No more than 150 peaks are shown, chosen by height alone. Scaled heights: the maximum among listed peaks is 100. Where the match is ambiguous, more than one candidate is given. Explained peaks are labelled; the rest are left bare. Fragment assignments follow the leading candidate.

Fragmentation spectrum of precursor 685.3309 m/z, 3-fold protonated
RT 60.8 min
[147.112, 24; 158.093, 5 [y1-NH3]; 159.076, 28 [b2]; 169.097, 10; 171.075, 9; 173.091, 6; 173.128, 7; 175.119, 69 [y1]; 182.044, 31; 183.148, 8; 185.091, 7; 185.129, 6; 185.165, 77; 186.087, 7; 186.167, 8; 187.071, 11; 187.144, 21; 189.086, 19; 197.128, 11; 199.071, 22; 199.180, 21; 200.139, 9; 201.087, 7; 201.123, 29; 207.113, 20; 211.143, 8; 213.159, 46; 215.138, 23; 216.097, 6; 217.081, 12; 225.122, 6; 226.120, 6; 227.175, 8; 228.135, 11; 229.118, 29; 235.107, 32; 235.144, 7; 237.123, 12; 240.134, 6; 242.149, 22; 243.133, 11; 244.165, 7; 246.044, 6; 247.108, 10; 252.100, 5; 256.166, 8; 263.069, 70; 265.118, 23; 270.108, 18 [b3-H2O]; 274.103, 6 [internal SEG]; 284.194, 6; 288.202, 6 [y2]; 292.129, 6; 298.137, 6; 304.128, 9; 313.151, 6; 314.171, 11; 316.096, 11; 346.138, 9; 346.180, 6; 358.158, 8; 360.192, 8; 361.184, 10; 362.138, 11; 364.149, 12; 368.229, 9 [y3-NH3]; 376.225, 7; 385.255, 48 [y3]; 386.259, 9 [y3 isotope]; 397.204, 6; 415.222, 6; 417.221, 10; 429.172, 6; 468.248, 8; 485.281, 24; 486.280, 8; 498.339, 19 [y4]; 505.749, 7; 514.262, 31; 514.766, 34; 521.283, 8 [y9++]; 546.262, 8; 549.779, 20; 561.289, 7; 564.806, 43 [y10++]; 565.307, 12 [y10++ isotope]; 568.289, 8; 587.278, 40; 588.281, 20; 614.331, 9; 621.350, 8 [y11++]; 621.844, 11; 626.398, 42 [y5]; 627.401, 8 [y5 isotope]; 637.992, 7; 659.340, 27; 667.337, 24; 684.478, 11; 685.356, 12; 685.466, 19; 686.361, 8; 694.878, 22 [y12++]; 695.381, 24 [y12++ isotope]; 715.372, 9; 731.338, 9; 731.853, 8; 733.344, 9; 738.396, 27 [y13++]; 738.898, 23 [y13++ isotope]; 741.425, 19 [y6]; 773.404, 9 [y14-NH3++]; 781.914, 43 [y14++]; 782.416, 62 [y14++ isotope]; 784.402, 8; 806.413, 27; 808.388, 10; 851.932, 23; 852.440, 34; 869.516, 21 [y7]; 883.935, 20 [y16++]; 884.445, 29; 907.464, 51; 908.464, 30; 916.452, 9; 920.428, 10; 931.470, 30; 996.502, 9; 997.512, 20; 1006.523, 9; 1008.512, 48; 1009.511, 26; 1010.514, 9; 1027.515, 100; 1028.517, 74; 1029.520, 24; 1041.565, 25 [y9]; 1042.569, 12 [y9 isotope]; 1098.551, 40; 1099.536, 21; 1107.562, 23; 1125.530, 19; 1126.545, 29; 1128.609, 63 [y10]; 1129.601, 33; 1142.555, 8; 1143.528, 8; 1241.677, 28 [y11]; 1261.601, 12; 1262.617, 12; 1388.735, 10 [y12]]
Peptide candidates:
* ASEGM[+15.9949]SSFLSGDKDQLPLR	near certain
Modified residues: oxidation on M5
Molecular formula: C86H140N24O32S
Bonds covered: 15 of 18
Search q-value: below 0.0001
From protein: Translation initiation factor IF-2, chloroplastic (PANT1444_LOCUS15915, A0A7S0F1A9)
Protein positions: 581-599
Residues the ladder does not order: A1-S2, G4-M5, G11-D12

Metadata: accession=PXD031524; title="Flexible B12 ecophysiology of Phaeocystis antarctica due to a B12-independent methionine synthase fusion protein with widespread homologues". Material from Phaeocystis antarctica was analysed. Enzymatic digestion was performed using trypsin. The mass spectrometer used for acquisition was Q Exactive.